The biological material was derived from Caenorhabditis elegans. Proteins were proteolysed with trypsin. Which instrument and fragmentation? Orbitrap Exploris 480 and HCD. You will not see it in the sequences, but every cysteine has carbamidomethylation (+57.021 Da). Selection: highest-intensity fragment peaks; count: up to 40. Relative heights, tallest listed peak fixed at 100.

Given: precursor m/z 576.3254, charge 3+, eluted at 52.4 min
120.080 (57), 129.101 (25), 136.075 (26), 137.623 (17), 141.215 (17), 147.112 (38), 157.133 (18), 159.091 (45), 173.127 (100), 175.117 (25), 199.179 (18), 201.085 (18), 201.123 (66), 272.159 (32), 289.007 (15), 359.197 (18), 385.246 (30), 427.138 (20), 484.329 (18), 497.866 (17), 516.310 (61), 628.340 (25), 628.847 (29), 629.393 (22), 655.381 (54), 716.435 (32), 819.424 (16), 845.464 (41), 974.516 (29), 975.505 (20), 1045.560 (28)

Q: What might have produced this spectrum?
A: SLALSPLAEESIAQGIK (prob. 99%)

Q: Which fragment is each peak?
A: 147.112 -> y1+, 516.310 -> y5+, 629.393 -> y6+, 716.435 -> y7+, 845.464 -> y8+, 974.516 -> y9+, 1045.560 -> y10+, 628.340 -> y12++, 201.123 -> b2+, 272.159 -> b3+, 385.246 -> b4+, 129.101 -> y1-H2O+, 173.127 -> a2+, 201.085 -> AE internal, 628.847 -> y12++ 13C

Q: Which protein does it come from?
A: Protein mel-28 (mel-28, Q18508), residues 615 to 631.